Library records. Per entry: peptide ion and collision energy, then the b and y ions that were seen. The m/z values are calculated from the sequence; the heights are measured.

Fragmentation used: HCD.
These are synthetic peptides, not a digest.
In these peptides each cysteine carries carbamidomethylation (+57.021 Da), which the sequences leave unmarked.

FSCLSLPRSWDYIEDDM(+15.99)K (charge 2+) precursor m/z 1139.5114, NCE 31
147.113 6 (y1)
294.148 100 (y2)
395.138 22 (b3)
409.175 48 (y3)
508.222 7 (b4)
524.202 38 (y4)
595.254 9 (b5)
653.245 36 (y5)
708.339 6 (b6)
766.329 7 (y6)
929.392 27 (y7)
961.492 8 (b8)
1066.459 7 (b17++)
1349.631 72 (b11)
1512.694 8 (b12)
1570.684 10 (y12)
1625.778 20 (b13)

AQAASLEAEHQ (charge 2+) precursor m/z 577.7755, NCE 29
147.076 4 (y1)
200.103 100 (b2)
271.140 51 (b3)
284.135 26 (y2)
342.177 9 (b4)
363.674 1 (y6++)
407.190 1 (y7++)
413.178 7 (y3)
429.209 2 (b5)
442.709 1 (y8++)
478.228 1 (y9++)
484.215 14 (y4)
504.741 1 (b10++)
542.257 2 (y10++)
613.258 16 (y5)
671.336 1 (b7)
726.342 13 (y6)
813.374 31 (y7)
884.411 27 (y8)
955.448 61 (y9)
1008.474 1 (b10)

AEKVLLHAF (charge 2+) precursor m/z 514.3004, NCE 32
166.086 62 (y1)
201.087 34 (b2)
237.123 40 (y2)
329.182 13 (b3)
374.182 100 (y3)
396.242 58 (b7++)
414.261 57 (y7++)
428.250 37 (b4)
431.761 17 (b8++)
478.782 13 (y8++)
487.266 30 (y4)
541.334 13 (b5)
600.350 63 (y5)
654.419 36 (b6)
699.419 72 (y6)
791.477 24 (b7)
827.514 45 (y7)

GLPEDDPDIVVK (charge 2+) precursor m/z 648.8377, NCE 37
147.113 56 (y1)
171.113 14 (b2)
246.181 49 (y2)
268.166 1 (b3)
335.710 2 (y6++)
345.250 32 (y3)
393.224 1 (y7++)
458.334 32 (y4)
563.785 32 (y10++)
573.361 4 (y5)
670.413 100 (y6)
785.440 13 (y7)
900.467 38 (y8)
1029.510 35 (y9)
1126.563 8 (y10)

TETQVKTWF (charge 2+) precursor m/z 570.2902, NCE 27
166.086 60 (y1)
231.098 99 (b2)
332.145 16 (b3)
352.166 13 (y2)
404.721 2 (y6++)
453.213 4 (y3)
455.245 25 (y7++)
460.204 9 (b4)
487.751 8 (b8++)
581.308 46 (y4)
680.377 46 (y5)
687.367 4 (b6)
788.415 24 (b7)
808.435 23 (y6)
909.483 100 (y7)
974.494 18 (b8)
1038.526 2 (y8)

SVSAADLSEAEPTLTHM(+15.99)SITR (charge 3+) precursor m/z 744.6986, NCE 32
175.119 9 (y1)
187.108 67 (b2)
274.140 24 (b3)
276.167 6 (y2)
312.163 6 (y5++)
345.177 6 (b4)
380.692 2 (y6++)
431.216 2 (y7++)
476.283 12 (y4)
487.758 2 (y8++)
531.241 7 (b6)
538.282 2 (y9++)
586.808 74 (y10++)
623.318 12 (y5)
651.330 7 (y11++)
686.848 13 (y12++)
751.369 13 (y13++)
760.377 20 (y6)
794.885 39 (y14++)
851.427 15 (y15++)
861.425 27 (y7)
908.941 17 (y16++)
944.459 20 (y17++)
974.509 13 (y8)
979.978 7 (y18++)
1023.494 19 (y19++)
1075.556 7 (y9)
1172.609 100 (y10)
1301.652 14 (y11)
1372.689 13 (y12)
1501.732 3 (y13)
1588.764 4 (y14)

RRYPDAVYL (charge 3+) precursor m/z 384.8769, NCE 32
132.102 16 (y1)
157.108 1 (b2++)
238.640 1 (b3++)
287.166 1 (b4++)
295.165 3 (y2)
313.210 1 (b2)
344.680 100 (b5++)
380.198 37 (b6++)
429.733 18 (b7++)
511.264 5 (b8++)
573.326 1 (b4)
688.353 1 (b5)
759.390 6 (b6)
858.458 3 (b7)

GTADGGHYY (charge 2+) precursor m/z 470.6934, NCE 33
159.076 87 (b2)
182.081 46 (y1)
345.140 23 (b4)
345.145 23 (y2)
380.156 4 (b8++)
482.203 40 (y3)
539.225 16 (y4)
596.242 95 (b7)
596.246 95 (y5)
711.273 100 (y6)
782.310 94 (y7)

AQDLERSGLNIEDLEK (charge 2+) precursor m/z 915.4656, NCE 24
147.113 46 (y1)
276.155 63 (y2)
315.130 27 (b3)
389.239 93 (y3)
504.266 71 (y4)
633.309 28 (y5)
721.350 60 (b13++)
746.393 20 (y6)
758.404 93 (y13++)
970.495 39 (b9)
1197.622 42 (b11)
1326.665 53 (b12)
1441.692 100 (b13)
1554.776 50 (b14)
1683.818 57 (b15)

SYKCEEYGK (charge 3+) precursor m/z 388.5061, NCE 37
147.113 66 (y1)
204.134 100 (y2)
367.198 57 (y3)
457.208 8 (y7++)
496.240 12 (y4)
539.228 8 (b4)
625.283 6 (y5)
668.271 3 (b5)
785.313 23 (y6)

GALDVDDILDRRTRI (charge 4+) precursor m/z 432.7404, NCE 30
129.066 9 (b2)
132.102 5 (y1)
234.489 7 (y5+++)
242.150 5 (b3)
348.221 11 (y8+++)
351.230 25 (y5++)
386.563 14 (y9+++)
424.905 4 (y10+++)
457.928 35 (y11+++)
465.286 2 (y7++)
496.271 100 (y12+++)
521.828 7 (y8++)
533.965 62 (y13+++)
579.341 7 (y9++)
636.855 10 (y10++)
686.389 6 (y11++)
743.902 7 (y12++)

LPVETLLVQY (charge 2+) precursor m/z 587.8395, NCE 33
182.081 68 (y1)
310.140 15 (y2)
310.213 6 (b3)
409.208 17 (y3)
439.255 13 (b4)
522.292 13 (y4)
540.303 25 (b5)
635.376 24 (y5)
653.387 100 (b6)
766.471 75 (b7)
865.539 13 (b8)

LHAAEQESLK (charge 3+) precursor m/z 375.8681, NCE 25
147.113 73 (y1)
197.116 2 (b4++)
251.150 60 (b2)
260.197 32 (y2)
261.637 14 (b5++)
302.669 5 (y5++)
322.187 91 (b3)
325.666 6 (b6++)
347.229 85 (y3)
393.224 100 (b4)
476.271 74 (y4)
522.267 55 (b5)
604.330 17 (y5)
650.326 18 (b6)
866.400 2 (b8)

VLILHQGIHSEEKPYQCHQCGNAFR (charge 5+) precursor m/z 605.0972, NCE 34
175.119 70 (y1)
213.160 100 (b2)
322.187 15 (y2)
326.244 19 (b3)
393.224 16 (y3)
426.693 6 (y7++)
495.222 19 (y8++)
507.267 11 (y4)
513.219 15 (y12+++)
564.289 48 (y5)
575.237 15 (y9++)
670.956 16 (y16+++)
716.643 20 (y17+++)
720.798 12 (y11++)
724.320 62 (y6)
769.325 95 (y12++)
773.344 17 (y19+++)
816.031 19 (y20+++)
833.372 14 (y13++)
852.378 41 (y7)
861.717 21 (y21+++)
897.894 8 (y14++)
989.437 18 (y8)
1149.468 10 (y9)